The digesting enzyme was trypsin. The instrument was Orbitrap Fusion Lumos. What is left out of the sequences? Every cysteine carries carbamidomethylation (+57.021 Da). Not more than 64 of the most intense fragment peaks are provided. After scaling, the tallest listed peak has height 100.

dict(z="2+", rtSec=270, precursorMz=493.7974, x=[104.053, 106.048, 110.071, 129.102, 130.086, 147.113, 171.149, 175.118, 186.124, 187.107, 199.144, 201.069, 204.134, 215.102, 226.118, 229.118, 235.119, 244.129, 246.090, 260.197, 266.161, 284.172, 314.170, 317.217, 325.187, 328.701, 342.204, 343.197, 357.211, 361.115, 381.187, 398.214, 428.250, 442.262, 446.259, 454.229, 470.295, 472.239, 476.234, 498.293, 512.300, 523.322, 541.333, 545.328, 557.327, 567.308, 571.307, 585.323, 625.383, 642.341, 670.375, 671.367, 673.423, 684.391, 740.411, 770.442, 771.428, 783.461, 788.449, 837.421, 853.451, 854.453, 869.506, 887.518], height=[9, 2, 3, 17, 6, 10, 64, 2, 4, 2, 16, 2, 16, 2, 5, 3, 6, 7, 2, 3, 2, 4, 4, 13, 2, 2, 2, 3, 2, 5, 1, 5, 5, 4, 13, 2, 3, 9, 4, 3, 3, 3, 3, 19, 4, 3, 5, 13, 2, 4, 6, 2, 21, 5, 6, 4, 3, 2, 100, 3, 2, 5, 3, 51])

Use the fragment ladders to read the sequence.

Precursor m/z 493.7974 at 2+ works out to 985.580 Da neutral mass.

y series, C-terminal residue first, counted from water plus a proton (19.018):
y1 147.113: +128.095 = K
y2 204.134: +57.021 = G
y3 317.217: +113.083 = L/I
y4 446.259: +129.042 = E
y5 545.328: +99.069 = V
y6 673.423: +128.095 = K
y7 788.449: +115.026 = D
y8 887.518: +99.069 = V
From the final y ion to the whole peptide (MH+): 99.07 = V

Series: b; read from: N-terminus; start: a proton (1.007):
b2 199.144: +198.137 = maybe V + V
b3 314.170: +115.026 = D
b4 442.262: +128.092 = K
b5 541.333: +99.071 = V
b6 670.375: +129.042 = E
b7 783.461: +113.086 = L/I
Taking water and the last b ion from MH+ leaves 185.12 = maybe G + K; order not shown

Peptide: VVDKVEIGK | calculated mass: 985.581 Da. These steps cannot tell L from I.

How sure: 99%
Annotation:
129.102  y1-H2O
130.086  y1-NH3
147.113  y1
171.149  a2
186.124  y2-H2O
187.107  y2-NH3
199.144  b2
204.134  y2
215.102  internal VD
229.118  internal VE
244.129  internal DK
314.170  b3
317.217  y3
328.701  y6-NH3²⁺
342.204  internal VEI
343.197  internal VDK
357.211  internal KVE
428.250  y4-H2O
442.262  b4
446.259  y4
470.295  internal KVEI
472.239  internal DKVE
523.322  b5-H2O
541.333  b5
545.328  y5
670.375  b6
673.423  y6
770.442  y7-H2O
771.428  y7-NH3
783.461  b7
788.449  y7
869.506  y8-H2O
887.518  y8